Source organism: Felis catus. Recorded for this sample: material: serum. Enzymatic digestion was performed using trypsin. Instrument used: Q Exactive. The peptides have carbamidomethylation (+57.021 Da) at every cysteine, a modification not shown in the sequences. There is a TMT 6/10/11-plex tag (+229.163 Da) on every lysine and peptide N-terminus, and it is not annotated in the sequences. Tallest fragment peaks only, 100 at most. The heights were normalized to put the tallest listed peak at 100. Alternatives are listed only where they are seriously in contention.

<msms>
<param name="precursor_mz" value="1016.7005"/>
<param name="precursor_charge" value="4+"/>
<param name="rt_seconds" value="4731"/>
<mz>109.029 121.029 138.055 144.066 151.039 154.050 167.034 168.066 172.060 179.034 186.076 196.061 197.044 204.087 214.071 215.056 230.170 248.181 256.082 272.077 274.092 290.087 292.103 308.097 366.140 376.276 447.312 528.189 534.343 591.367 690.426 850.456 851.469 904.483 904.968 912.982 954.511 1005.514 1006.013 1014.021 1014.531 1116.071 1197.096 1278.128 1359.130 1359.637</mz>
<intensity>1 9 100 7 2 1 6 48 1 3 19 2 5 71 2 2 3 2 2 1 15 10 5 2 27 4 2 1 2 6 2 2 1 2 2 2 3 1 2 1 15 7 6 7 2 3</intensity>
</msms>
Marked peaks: 376.276 y1 +K, 447.312 y2 +A, 534.343 y3 +S, 591.367 y4 +G, 690.426 y5 +V, 850.456 y6 +C, 138.055 ox HexNAc fragment, 144.066 ox HexNAc fragment, 168.066 ox HexNAc-2H2O, 186.076 ox HexNAc-H2O, 204.087 ox HexNAc, 366.140 ox HexHexNAc, 528.189 ox Hex2HexNAc, 912.982 Y0^2, 1014.531 Y1^2, 1116.071 Y2^2, 1197.096 Y3^2, 1278.128 Y4^2, 1359.130 Y5^2, 230.170 whole tag, 1359.637 Y5^2+i
Ranking:
1. NSSLCALCVGSAK plus an N-glycan near 2239 Da; its composition is open, good, 90%
Precursor neutral mass: 4062.773 Da